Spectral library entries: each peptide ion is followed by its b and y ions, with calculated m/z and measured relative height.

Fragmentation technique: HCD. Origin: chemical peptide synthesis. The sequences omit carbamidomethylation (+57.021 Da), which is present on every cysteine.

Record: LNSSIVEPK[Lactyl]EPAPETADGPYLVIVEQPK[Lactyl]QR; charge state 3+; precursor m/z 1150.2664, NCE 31
```
  175.12;142 y1
  228.13;90 b2
  303.18;36 y2
  315.17;62 b3
  402.20;66 b4
  429.23;77 y6^2
  503.29;22 y3
  515.28;60 b5
  585.31;33 b10^2
  600.35;1000 y4
  614.35;23 b6
  728.40;417 y5
  743.39;201 b7
  832.92;7 b15^2
  840.45;27 b8
  857.45;466 y6
  857.46;466 y14^2
  956.52;574 y7
  1040.56;97 b9
  1056.55;239 y18^2
  1069.60;594 y8
  1140.60;66 y20^2
  1168.67;235 y9
  1266.66;7 b11
  1281.75;69 y10
  1337.69;24 b12
  1353.70;79 y23^2
  1425.23;11 b26^2
  1467.76;8 y25^2
  1541.87;58 y12
  1563.79;18 b14
  1598.89;59 y13
  1713.92;14 y14
  1784.95;3 y15
  1886.00;24 y16
```

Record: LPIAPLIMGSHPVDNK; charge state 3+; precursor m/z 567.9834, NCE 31
```
  147.11;340 y1
  211.14;1000 b2
  261.16;502 y2
  286.66;14 y5^2
  324.23;277 b3
  376.18;94 y3
  395.27;185 b4
  398.70;75 y7^2
  427.21;41 y8^2
  475.25;104 y4
  492.32;73 b5
  549.27;140 y10^2
  572.30;334 y5
  605.40;64 b6
  605.82;13 y11^2
  614.35;14 b12^2
  654.34;494 y12^2
  689.86;238 y13^2
  718.49;7 b7
  746.40;94 y14^2
  778.42;43 b15^2
  794.93;81 y15^2
  796.39;5 y7
  853.42;226 y8
  984.46;232 y9
  993.58;22 b10
  1097.54;116 y10
  1210.62;7 y11
  1307.68;73 y12
```

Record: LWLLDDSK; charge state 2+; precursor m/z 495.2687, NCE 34
```
  147.11;82 y1
  234.14;435 y2
  300.17;424 b2
  349.17;208 y3
  413.25;29 b3
  464.20;317 y4
  577.28;426 y5
  690.37;1000 y6
  876.45;202 y7
```

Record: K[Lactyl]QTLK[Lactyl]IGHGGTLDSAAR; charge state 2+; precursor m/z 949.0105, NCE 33
```
  175.12;178 y1
  329.18;334 b2
  404.23;459 y4
  430.23;317 b3
  519.25;67 y5
  543.31;96 b4
  677.86;69 y13^2
  733.38;77 y7
  743.43;83 b5
  784.92;117 y15^2
  790.41;127 y8
  847.43;446 y9
  984.49;216 y10
  1041.51;1000 y11
  1050.59;59 b8
  1154.59;478 y12
  1354.71;303 y13
  1467.79;132 y14
  1568.84;115 y15
```

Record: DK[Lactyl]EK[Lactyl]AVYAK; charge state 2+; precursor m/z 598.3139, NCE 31
```
  147.11;669 y1
  218.15;455 y2
  316.15;749 b2
  323.16;51 b4^2
  358.68;7 b5^2
  381.21;643 y3
  440.74;2 y7^2
  445.19;320 b3
  480.28;318 y4
  525.26;8 b8^2
  540.80;112 y8^2
  551.32;454 y5
  645.31;92 b4
  716.35;114 b5
  751.43;506 y6
  815.41;59 b6
  880.48;1000 y7
  978.48;32 b7
  1049.52;6 b8
  1080.59;8 y8
```

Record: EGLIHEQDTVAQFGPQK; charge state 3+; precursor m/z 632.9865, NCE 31
```
  138.09;15 y2^2
  147.11;292 y1
  187.07;34 b2
  275.17;82 y2
  352.69;13 y6^2
  372.22;306 y3
  429.25;339 y4
  488.27;28 y9^2
  512.24;187 b9^2
  550.30;27 b5
  561.77;58 b10^2
  576.31;645 y5
  597.29;42 b11^2
  609.81;37 y11^2
  661.32;90 b12^2
  679.34;31 b6
  704.37;180 y6
  734.86;30 b13^2
  742.86;53 y13^2
  775.41;1000 y7
  807.40;70 b7
  811.89;25 b15^2
  874.48;159 y8
  875.92;11 b16^2
  922.43;21 b8
  975.53;49 y9
  1023.47;105 b9
  1122.54;56 b10
  1193.58;59 b11
  1321.64;21 b12
  1468.71;9 b13
```

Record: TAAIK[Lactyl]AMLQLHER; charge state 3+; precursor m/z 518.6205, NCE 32
```
  173.09;1000 b2
  175.12;812 y1
  244.13;933 b3
  304.16;235 y2
  341.69;17 y5^2
  357.21;50 b4
  441.22;255 y3
  463.75;114 y7^2
  499.27;211 y8^2
  554.30;301 y4
  557.32;58 b10^2
  557.33;58 b5
  599.32;660 y9^2
  628.37;12 b6
  655.87;147 y10^2
  682.36;252 y5
  691.38;177 y11^2
  795.45;346 y6
  872.49;19 b8
  926.49;467 y7
  997.52;471 y8
  1000.55;15 b9
  1197.64;67 y9
```

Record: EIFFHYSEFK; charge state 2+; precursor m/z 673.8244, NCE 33
```
  147.11;728 y1
  243.13;824 b2
  294.18;986 y2
  390.20;217 b3
  405.69;427 y6^2
  423.22;78 y3
  479.23;181 y7^2
  510.26;564 y4
  552.76;278 y8^2
  609.30;32 y9^2
  673.32;869 y5
  674.33;653 b5
  810.38;1000 y6
  837.39;122 b6
  924.43;91 b7
  957.45;562 y7
  1053.47;122 b8
  1104.51;663 y8
  1200.54;28 b9
```

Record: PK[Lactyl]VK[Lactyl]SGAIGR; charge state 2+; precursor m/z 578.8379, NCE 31
```
  175.12;467 y1
  232.14;70 y2
  298.18;1000 b2
  345.22;19 y3
  371.21;48 b6^2
  397.24;405 b3
  473.28;104 y5
  530.31;26 y9^2
  560.32;358 y6
  597.36;68 b4
  760.43;499 y7
  812.45;17 b7
  859.50;565 y8
  1059.62;87 y9
```